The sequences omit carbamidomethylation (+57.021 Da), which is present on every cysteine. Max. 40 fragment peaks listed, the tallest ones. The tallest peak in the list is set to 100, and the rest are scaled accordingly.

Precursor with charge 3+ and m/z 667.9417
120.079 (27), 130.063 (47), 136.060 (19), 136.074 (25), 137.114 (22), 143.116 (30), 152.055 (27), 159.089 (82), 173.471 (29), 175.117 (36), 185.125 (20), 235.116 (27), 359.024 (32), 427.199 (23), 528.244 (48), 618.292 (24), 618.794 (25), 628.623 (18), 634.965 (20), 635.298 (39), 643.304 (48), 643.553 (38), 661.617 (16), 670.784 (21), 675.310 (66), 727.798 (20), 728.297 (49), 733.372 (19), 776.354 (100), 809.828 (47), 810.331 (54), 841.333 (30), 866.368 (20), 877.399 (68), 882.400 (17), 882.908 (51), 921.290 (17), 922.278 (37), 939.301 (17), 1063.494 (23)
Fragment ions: y6 (776.354); imm. W (159.089); y7 (877.399); y5 (675.310); y13-H3PO4(2+) (810.331); y4 (528.244); b7-NH3 (922.278); y1 (175.117); b7-H3PO4 (841.333); imm. F (120.079); y8 (1063.494); y3 (427.199); b7 (939.301); b7-H2O (921.290)
Putative peptide: QRDS[Phospho]QEDWTTFTHDR 99%
Elemental formula: C80H117N26O33P
Calculated monoisotopic mass: 2000.8014 Da
Source protein: Phosphatidylinositol 3,4,5-trisphosphate 5-phosphatase 2 (INPPL1, O15357)
Location: 349-363
Precursor neutral mass: 2000.803 Da
Order not fixed by the main ion series: Q1-D7, H13-D14

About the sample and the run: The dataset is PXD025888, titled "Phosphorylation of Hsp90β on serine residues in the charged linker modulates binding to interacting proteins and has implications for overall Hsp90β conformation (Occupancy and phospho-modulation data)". This one is from Homo sapiens. Spectra were acquired on Orbitrap Fusion.